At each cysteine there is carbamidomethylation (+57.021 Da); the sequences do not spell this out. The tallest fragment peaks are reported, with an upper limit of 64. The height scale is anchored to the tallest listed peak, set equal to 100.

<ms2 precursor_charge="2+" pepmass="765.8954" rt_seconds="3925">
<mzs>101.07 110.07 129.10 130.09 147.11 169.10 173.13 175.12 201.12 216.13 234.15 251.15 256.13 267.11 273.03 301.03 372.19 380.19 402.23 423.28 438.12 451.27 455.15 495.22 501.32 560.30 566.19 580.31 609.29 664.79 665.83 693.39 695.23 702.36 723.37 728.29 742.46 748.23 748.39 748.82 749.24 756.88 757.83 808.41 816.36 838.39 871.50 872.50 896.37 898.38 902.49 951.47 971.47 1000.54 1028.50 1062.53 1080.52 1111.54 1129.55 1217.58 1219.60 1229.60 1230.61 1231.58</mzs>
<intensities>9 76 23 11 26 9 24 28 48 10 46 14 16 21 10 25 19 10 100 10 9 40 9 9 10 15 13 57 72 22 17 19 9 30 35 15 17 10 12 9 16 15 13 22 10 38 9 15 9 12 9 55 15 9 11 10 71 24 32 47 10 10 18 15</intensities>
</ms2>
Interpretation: SLIHEIDYGTPASK
Reliability: 0.99
Matched intensity: 68%
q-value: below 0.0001
Residues the ladder does not order: S1-L2, P11-A12
Assignments: H immonium 110.07, y1-18 129.10, y1-17 130.09, y1 147.11, internal-PA 169.10, a2 173.13, b2 201.12, y2-18 216.13, y2 234.15, internal-IH 251.15, internal-GTP 256.13, internal-HE 267.11, internal-IHE 380.19, y4 402.23, b4 451.27, internal-HEID 495.22, y6 560.30, b5 580.31, y11(2+) 609.29, y12(2+) 665.83, b6 693.39, y7 723.37, b7 808.41, y8 838.39, y9 951.47, b9 1028.50, y10 1080.52, b10-18 1111.54, b10 1129.55, y11 1217.58

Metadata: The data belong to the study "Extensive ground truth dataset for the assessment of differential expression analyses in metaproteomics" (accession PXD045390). Digestion was done with trypsin. Data were collected with HCD fragmentation on Orbitrap Exploris 480.